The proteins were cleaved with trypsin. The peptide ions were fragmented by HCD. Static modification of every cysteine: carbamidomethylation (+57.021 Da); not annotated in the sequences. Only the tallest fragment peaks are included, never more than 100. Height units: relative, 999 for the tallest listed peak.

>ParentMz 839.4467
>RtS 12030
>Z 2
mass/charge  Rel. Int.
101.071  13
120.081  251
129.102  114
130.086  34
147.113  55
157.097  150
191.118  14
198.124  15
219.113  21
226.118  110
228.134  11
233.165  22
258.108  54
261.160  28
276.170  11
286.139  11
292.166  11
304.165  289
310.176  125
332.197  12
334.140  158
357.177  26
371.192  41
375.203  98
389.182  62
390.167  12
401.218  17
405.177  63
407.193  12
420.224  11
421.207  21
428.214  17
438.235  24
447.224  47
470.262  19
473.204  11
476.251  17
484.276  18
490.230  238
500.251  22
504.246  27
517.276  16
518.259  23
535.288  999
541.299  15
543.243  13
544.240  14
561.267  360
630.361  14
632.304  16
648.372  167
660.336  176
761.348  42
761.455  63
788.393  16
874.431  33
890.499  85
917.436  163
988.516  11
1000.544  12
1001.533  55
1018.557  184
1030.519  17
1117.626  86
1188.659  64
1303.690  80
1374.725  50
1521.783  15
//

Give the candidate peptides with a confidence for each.
1. (carb)-LFADAVQELLPQYK (99%)

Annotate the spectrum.
y4 = 535.288, b5 = 561.267, b2 = 304.165, imm. F = 120.081, b4 = 490.230, y8 = 1018.557, b6 = 660.336, y5 = 648.372, b8 = 917.436, int FAD = 334.140, b1 = 157.097, y2 = 310.176, a1 = 129.102, int PQ = 226.118, b3 = 375.203, y9 = 1117.626, y7 = 890.499, y11 = 1303.690, y10 = 1188.659, int FADA = 405.177, y6 = 761.455, int PQY = 389.182, y1 = 147.113, y8-NH3 = 1001.533, int QE = 258.108, y12 = 1374.725, int QEL = 371.192, y1-NH3 = 130.086, int VQE = 357.177, y3 = 438.235, y4-NH3 = 518.259, y3-NH3 = 421.207, int FA = 219.113, int VQEL = 470.262, int QELL = 484.276, int AVQE = 428.214, b9 = 1030.519, y4-H2O = 517.276, b7 = 788.393, int PQ-CO = 198.124, y13 = 1521.783, int FA-CO = 191.118, imm. Q = 101.071, y8-H2O = 1000.544, a2 = 276.170, int VQ = 228.134, y2-H2O = 292.166, y3-H2O = 420.224, int DAV = 286.139

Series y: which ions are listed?
y1, y2, y3, y4, y5, y6, y7, y8, y9, y10, y11, y12 and y13.

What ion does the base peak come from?
The peak at m/z 535.288 is the ion y4, which here means the last 4 residues (PQYK), charge 1+.

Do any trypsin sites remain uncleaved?
No, none.

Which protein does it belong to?
DNA replication licensing factor MCM7 (MCM7, P33993), residues 76 to 89.